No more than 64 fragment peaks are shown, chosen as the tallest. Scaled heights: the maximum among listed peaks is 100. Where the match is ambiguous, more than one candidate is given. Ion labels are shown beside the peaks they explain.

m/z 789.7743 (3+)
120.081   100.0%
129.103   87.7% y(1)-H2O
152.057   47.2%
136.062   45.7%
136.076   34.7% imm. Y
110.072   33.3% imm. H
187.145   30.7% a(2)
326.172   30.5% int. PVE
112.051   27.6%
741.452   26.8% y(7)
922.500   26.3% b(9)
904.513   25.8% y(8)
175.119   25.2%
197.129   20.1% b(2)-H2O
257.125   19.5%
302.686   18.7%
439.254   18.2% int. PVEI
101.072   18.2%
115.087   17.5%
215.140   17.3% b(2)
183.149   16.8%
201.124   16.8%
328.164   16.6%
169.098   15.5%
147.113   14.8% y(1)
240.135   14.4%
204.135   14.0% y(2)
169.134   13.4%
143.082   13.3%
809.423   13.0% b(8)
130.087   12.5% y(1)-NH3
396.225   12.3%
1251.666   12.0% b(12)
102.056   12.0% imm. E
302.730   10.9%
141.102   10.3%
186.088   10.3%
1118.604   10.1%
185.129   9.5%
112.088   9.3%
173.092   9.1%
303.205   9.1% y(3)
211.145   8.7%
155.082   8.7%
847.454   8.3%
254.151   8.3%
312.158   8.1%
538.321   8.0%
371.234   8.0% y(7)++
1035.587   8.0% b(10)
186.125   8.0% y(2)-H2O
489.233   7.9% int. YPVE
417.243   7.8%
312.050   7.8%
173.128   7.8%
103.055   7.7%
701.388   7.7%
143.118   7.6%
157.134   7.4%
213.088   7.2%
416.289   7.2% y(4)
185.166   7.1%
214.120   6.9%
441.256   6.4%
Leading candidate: TLTAVHDAILTDLVYPVEIVGK
Certainty: 0.99
Molecular formula: C109H179N25O33; Monoisotopic mass: 2366.3097 Da; Precursor error: -3.6 ppm; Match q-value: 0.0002; Protein: Small ribosomal subunit protein eS7 (crp-15, O43105); Protein positions: 127-148; Precursor neutral mass: 2366.301 Da; Order taken from the database: T1-L2, T3-A8, T11-D12, L13-V14, P16-E18

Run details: The sample was sourced from Neurospora crassa. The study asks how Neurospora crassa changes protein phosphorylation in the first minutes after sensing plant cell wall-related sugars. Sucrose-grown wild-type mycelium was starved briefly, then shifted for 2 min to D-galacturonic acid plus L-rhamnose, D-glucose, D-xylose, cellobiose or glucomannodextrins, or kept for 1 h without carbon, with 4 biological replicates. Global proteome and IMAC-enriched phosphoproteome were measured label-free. Sample details: strain: FGSC 2489; genotype: wild type; medium: Vogel's salts, pre-grown on 2% sucrose; treatment: D-glucose; dose: 2 mM; time: 2 minute; extract: IMAC phosphopeptide enrichment. Digestion enzyme: trypsin. Acquisition instrument: Q Exactive.